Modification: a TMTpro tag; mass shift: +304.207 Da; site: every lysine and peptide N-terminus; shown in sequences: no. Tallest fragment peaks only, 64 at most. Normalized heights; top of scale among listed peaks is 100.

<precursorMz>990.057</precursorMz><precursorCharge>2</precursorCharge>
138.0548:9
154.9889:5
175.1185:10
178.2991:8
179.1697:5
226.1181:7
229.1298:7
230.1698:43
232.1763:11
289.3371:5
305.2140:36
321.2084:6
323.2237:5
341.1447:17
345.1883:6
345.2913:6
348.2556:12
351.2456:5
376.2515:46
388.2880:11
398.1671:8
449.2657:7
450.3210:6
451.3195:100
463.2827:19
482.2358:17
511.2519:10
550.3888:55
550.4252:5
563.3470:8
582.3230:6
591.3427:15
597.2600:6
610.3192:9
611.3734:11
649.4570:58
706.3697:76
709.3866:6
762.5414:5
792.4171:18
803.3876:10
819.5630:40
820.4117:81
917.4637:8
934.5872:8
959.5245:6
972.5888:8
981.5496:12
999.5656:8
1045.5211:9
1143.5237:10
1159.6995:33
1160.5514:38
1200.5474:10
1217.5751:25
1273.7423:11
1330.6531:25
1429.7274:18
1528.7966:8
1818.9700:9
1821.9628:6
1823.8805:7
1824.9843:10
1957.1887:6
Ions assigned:
y1: 451.3195
b5: 820.4117
b4: 706.3697
y3: 649.4570
y2: 550.3888
b1: 376.2515
y5: 819.5630
b8: 1160.5514
intact tag: 305.2140
y8: 1159.6995
b9: 1217.5751
b10: 1330.6531
b2: 463.2827
a5: 792.4171
b11: 1429.7274
internal PQD: 341.1447
b3: 591.3427
a1: 348.2556
parent-NH3 2+: 981.5496
y9: 1273.7423
b9-NH3: 1200.5474
b8-NH3: 1143.5237
internal PQDGI: 511.2519
b5-NH3: 803.3876
b7: 1045.5211
internal PQDGIV: 610.3192
y6: 934.5872
b12: 1528.7966
a3: 563.3470
b6: 917.4637
internal PQDG: 398.1671
internal PQ: 226.1181
y4: 762.5414
Plausible peptides: {"ASQDNPQDGIVVK": 0.99}
Modified residues: only the fixed ones
Molecular formula: C73[13C]14H145N19[15N]4O28
Calculated mass: 1978.0980 Da
Matched intensity: 76%
Backbone bonds with an ion: 12 of 12
Observed mass: 1978.099 Da

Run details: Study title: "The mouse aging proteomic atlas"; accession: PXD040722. Sampled organism(s): Mus musculus. The proteins were cleaved with trypsin. Instrument used: Orbitrap Fusion Lumos.